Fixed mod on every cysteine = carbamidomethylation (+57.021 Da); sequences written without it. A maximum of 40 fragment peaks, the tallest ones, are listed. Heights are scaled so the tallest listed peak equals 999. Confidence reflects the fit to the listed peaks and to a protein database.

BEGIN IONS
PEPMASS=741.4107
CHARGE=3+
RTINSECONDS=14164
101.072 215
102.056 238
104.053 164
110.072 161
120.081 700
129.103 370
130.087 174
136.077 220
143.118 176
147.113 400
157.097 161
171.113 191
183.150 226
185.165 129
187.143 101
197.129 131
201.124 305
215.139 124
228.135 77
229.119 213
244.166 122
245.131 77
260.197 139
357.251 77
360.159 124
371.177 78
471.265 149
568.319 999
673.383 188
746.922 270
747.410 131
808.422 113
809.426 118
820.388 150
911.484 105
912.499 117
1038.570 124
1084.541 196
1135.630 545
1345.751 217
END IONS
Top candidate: LGLSMVEFPLPPHLTCAVIK - 0.90
Calculated mass: 2221.2003 Da; Intensity explained: 73%; Residues whose order the peaks leave open: L1-G2, L3-E7, P9-L10, H13-V18
Marked peaks: 147.113 (y1), 260.197 (y2), 471.265 (y8^2), 1038.570 (y9), 1135.630 (y10), 568.319 (y10^2), 1345.751 (y12), 673.383 (y12^2), 746.922 (y13^2), 171.113 (b2), 129.103 (y1-18), 130.087 (y1-17), 143.118 (a2), 187.143 (int. LT-28), 197.129 (int. LT-18), 201.124 (int. LS), 215.139 (int. LT), 229.119 (int. VE), 360.159 (int. MVE), 102.056 (immonium E), 104.053 (immonium M), 110.072 (immonium H), 120.081 (immonium F)

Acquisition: Organism: Homo sapiens. Experimental condition: material: cell line; strain: IGROV1. Digest: trypsin. MS/MS fragmentation: HCD.